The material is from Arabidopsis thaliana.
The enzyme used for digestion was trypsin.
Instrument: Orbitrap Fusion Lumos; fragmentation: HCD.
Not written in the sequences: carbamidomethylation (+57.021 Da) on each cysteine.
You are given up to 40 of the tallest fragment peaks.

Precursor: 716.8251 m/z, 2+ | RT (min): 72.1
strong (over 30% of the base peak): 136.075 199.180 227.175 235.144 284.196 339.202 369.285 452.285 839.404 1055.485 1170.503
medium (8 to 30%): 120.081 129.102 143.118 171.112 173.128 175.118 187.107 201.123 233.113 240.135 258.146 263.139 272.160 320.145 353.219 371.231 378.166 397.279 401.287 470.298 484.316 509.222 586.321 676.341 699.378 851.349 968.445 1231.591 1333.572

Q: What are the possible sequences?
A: VYDSEYCDILR
Probability: 0.99

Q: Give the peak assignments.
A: 136.075 Imm-Y, 175.118 y(1), 199.180 IL-CO internal, 227.175 IL internal, 235.144 a(2), 263.139 b(2), 378.166 b(3), 401.287 y(3), 676.341 y(5), 839.404 y(6), 968.445 y(7), 1055.485 y(8), 1170.503 y(9), 1333.572 y(10)